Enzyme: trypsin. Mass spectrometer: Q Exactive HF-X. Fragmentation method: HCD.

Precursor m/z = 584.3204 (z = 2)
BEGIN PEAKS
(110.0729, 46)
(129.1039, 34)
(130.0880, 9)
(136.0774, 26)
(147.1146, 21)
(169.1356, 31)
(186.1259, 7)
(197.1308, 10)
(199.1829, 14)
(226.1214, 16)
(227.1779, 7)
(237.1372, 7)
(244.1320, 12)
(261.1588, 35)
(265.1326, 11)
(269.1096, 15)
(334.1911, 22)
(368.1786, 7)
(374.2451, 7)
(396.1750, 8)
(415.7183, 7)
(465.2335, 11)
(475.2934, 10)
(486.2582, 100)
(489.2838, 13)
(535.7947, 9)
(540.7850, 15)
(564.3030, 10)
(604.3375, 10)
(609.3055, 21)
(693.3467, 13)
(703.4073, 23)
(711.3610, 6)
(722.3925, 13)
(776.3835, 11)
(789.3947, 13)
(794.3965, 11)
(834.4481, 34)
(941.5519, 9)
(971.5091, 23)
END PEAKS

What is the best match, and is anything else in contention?
1. PVHMVETINK	99%

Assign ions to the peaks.
110.0729 imm(H), 129.1039 y1-H2O, 130.0880 y1-NH3, 147.1146 y1, 169.1356 a2, 197.1308 b2, 237.1372 internal VH, 244.1320 y2-NH3, 261.1588 y2, 269.1096 internal HM, 334.1911 b3, 368.1786 internal VHM, 374.2451 y3, 465.2335 b4, 475.2934 y4, 486.2582 y8^2, 535.7947 y9^2, 564.3030 b5, 604.3375 y5, 693.3467 b6, 703.4073 y6, 776.3835 b7-H2O, 794.3965 b7, 834.4481 y7, 971.5091 y8

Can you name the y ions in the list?
y1, y2, y3, y4, y5, y6, y7, y8 and y9.